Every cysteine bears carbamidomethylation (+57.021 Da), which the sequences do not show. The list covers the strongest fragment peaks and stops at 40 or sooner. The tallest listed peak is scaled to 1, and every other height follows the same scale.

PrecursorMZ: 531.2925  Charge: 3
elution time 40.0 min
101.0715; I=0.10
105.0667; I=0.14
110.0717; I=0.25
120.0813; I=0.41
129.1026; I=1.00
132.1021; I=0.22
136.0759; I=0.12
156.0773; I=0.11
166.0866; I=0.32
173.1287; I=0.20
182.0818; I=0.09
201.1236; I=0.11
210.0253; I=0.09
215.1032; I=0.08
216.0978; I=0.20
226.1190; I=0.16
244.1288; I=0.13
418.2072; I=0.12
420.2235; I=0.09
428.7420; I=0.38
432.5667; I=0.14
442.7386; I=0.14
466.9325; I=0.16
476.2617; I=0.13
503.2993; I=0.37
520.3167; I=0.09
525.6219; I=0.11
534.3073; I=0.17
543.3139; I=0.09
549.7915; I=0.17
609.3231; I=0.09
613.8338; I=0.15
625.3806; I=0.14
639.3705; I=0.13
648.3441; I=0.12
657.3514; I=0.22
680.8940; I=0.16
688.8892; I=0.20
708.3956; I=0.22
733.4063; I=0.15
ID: SQKRNNGVVDKSLF
Estimated probability: 0.99
Monoisotopic mass: 1590.8478 Da; Error: +4.9 ppm; Bonds covered: 7 of 13; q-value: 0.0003; Organism: Homo sapiens; Stretches of unproven order: S1-Q2, K3-V8
Assignments: imm F = 120.08, y_1 = 166.09, b_12++ = 657.35, y_6 = 708.40, b_2 = 216.10, y_12++ = 688.89, b_10++ = 549.79, b_11++ = 613.83, b_8++ = 442.74, b_12-H2O++ = 648.34, prec-NH3+++ = 525.62, imm Q = 101.07, y_5 = 609.32

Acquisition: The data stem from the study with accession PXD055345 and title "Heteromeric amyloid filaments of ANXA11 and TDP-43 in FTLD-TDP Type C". The sample was prepared from Homo sapiens. Recorded for this sample: material: prefrontal cortex, sarkosyl-insoluble filament extract; clinical group: FTLD-TDP type C; extract: sarkosyl-insoluble, chymotrypsin digest; fraction: 3. Enzymatic digestion was performed using chymotrypsin. Run on Q Exactive Plus, fragmented with HCD.